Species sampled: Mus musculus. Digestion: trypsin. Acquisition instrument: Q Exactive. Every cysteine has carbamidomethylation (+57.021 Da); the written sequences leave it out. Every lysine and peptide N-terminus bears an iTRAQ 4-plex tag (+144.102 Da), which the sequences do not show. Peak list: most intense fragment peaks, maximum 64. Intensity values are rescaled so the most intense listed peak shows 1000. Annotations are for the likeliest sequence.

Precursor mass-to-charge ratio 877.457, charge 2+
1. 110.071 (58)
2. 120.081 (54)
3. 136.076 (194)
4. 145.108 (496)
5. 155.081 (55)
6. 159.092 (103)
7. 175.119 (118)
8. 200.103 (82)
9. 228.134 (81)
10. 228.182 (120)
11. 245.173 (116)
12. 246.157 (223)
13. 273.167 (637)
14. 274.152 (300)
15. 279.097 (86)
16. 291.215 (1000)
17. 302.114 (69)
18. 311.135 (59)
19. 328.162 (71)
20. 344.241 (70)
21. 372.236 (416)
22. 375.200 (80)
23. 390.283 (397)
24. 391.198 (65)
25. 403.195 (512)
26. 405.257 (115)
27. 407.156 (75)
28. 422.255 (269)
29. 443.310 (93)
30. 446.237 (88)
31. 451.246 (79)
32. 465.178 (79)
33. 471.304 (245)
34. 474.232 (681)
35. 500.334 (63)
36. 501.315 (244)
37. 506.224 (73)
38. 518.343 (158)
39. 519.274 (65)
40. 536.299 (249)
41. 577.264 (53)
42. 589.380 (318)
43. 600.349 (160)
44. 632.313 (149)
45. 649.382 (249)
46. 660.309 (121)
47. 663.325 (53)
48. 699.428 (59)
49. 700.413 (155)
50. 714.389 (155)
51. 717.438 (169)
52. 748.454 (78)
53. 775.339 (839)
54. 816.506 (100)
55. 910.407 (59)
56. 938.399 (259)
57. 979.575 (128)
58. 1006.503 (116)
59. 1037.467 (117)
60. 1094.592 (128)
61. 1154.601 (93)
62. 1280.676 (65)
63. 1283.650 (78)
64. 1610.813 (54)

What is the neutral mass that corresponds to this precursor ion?
Applying (m/z − 1.00728) × 2 yields 1752.899 Da.

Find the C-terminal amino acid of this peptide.
K, that is, lysine.

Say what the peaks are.
mz,ion
291.215,y1
390.283,y2
518.343,y3
589.380,y4
717.438,y5
816.506,y6
979.575,y7
1094.592,y8
1280.676,y9
274.152,b1
403.195,b2
474.232,b3
660.309,b4
775.339,b5
938.399,b6
1037.467,b7
500.334,y3-H2O
501.315,y3-NH3
700.413,y5-NH3
246.157,a1
375.200,a2
446.237,a3
632.313,a4
910.407,a6
200.103,int. QA
228.134,int. VQ
279.097,int. DY
302.114,int. WD
328.162,int. QAQ
391.198,int. YVQ
465.178,int. WDY
506.224,int. DYVQ
136.076,imm Y
159.092,imm W
145.108,whole tag

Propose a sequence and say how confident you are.
EEAWDYVQAQVK [0.99]

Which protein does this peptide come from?
CD82 antigen (Cd82, P40237), residues 137 to 148.